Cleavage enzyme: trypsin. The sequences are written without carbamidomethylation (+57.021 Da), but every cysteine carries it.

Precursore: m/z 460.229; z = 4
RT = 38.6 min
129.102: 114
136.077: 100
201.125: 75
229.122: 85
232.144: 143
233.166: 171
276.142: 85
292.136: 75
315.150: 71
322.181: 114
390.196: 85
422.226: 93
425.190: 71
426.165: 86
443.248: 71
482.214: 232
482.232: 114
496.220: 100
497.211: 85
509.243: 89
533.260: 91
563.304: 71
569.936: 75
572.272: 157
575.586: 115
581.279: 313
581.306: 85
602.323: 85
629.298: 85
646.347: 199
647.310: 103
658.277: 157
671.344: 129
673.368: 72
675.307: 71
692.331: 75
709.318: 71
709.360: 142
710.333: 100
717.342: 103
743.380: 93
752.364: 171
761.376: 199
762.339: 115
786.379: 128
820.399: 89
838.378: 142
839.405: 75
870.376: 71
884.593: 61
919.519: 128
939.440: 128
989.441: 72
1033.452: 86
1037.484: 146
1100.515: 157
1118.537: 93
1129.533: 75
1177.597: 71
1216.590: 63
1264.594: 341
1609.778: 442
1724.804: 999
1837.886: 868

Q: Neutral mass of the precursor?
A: It is 1836.887 Da, since (m/z − 1.00728) × 4 gives that value.

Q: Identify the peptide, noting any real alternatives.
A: LDEREAGKTEQVCFR, very high

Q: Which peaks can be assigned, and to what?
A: 201.125 (a2), 229.122 (b2), 322.181 (y2), 482.214 (y3), 581.279 (y4), 629.298 (b11++), 692.331 (y5-NH3), 838.378 (y6), 939.440 (y7), 1129.533 (b10), 1177.597 (y10-H2O), 1609.778 (y13), 1724.804 (y14)

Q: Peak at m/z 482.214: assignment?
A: mz=482.214; ion=y3; description=the last 3 residues (CFR), charge 1+

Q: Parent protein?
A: Triosephosphate isomerase (S4UI50), residues 132 to 146; the same sequence is also encoded elsewhere (other genes: 1).

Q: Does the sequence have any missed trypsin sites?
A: It contains 2, located after R4 and K8.